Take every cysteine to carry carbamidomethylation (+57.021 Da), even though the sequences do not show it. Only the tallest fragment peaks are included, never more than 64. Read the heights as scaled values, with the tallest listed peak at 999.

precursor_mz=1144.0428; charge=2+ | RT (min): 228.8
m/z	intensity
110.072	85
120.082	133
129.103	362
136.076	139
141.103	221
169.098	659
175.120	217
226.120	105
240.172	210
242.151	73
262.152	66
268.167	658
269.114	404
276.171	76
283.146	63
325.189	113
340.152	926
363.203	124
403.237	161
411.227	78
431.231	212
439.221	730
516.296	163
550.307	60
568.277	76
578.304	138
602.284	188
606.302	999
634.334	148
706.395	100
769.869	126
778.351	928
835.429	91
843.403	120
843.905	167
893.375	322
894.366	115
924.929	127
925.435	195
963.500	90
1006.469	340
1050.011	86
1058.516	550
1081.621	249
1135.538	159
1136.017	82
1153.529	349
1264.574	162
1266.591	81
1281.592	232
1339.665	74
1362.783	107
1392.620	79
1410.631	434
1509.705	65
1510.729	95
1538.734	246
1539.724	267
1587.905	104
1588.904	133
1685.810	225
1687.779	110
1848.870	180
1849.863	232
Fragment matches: y1 (175.120); y2 (262.152); y3 (363.203); y5 (606.302); y7 (778.351); y8 (893.375); y10 (1153.529); y12 (1410.631); y13 (1538.734); y13^2 (769.869); y14 (1685.810); y14^2 (843.403); y15 (1848.870); y15^2 (924.929); y18^2 (1058.516); b2 (269.114); b3 (340.152); b4 (439.221); b5 (602.284); y12-H2O (1392.620); y18-NH3^2 (1050.011); a4 (411.227); precursor-NH3^2 (1135.538); internal PA-CO (141.103); internal PA (169.098); internal PAV (268.167); internal FK (276.171); internal PAVY (431.231); internal YFKE (568.277); internal PAVYF (578.304); internal PAVYFK (706.395); F immonium (120.082); Y immonium (136.076); y14^2 M+1 (843.905); y15^2 M+1 (925.435); y13 M+1 (1539.724); y15 M+1 (1849.863)
Suggested sequence: (ac)-EPAVYFKEQFLDGDGWTSR
Match probability: 99%
Mods: acetylation on the N-terminus
Precursor error: +5.1 ppm
Backbone bonds with an ion: 14 of 18
Protein match: Calreticulin (CALR, P27797)
Organism: Homo sapiens
Precursor neutral mass: 2286.071 Da
Residues the ladder does not order: E8-Q9, F10-L11, G13-D14, G15-W16

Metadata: The specimen is from Homo sapiens. Recorded for this sample: material: cell line; strain: IOSE397. Peptide fragmentation: HCD.